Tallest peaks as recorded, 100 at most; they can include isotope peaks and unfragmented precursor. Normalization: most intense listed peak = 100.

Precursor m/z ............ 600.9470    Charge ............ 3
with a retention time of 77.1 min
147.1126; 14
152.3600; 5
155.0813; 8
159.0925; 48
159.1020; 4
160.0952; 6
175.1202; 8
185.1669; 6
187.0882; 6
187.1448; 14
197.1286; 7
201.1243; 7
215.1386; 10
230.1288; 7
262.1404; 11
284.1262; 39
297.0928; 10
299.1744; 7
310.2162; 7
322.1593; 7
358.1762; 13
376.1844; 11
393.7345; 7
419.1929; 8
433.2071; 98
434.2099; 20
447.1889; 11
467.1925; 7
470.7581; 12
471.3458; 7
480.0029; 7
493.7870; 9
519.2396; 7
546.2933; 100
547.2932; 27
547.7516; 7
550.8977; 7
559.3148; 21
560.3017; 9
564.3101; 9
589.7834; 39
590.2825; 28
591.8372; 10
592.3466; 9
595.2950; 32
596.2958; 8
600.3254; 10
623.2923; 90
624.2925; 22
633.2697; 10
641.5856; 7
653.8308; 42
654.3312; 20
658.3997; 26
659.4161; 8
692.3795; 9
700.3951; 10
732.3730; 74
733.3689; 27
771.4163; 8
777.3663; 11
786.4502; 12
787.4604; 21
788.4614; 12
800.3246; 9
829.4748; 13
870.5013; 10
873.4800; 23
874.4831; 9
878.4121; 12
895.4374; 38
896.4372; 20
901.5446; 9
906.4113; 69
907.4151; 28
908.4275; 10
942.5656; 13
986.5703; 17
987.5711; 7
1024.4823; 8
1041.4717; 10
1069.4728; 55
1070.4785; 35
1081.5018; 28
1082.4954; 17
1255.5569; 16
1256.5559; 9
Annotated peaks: y1+ = 147.11 | y2+ = 262.14 | y3+ = 376.18 | y4+ = 433.21 | y5+ = 546.29 | y6+ = 732.37 | y7+ = 895.44 | y8+ = 1024.48 | y9+ = 1081.50 | y10++ = 589.78 | b5+ = 623.29 | b7+ = 777.37 | b8+ = 906.41 | b9+ = 1069.47 | b10+ = 1255.56 | y3-H2O+ = 358.18 | y7-NH3+ = 878.41 | a5+ = 595.30 | a9+ = 1041.47 | int PG = 155.08 | int PGE = 284.13 | int PGEY = 447.19 | int PGEYW = 633.27 | imm(W) = 159.09 | imm(W) M+1 = 160.10 | y4+ M+1 = 434.21 | y5+ M+1 = 547.29 | y10++ M+1 = 590.28 | a5+ M+1 = 596.30 | b5+ M+1 = 624.29 | y7+ M+1 = 896.44 | b8+ M+1 = 907.42 | b9+ M+1 = 1070.48 | b10+ M+1 = 1256.56
Top candidate: KYC(+58.01)GIPGEYWLGNDK (confidence 99%)
Modified residues: carboxymethylation on C3
Calculated monoisotopic mass: 1799.8189 Da
Intensity explained: 64%
Backbone bonds with an ion: 10 of 14
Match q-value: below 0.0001

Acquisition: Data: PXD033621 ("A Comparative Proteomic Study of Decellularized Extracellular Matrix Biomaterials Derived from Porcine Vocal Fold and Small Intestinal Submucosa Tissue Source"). Biological source: Sus scrofa. Recorded for this sample: material: vocal fold; treatment: native (not decellularized). The protease used was trypsin. Source instrument: Orbitrap Fusion.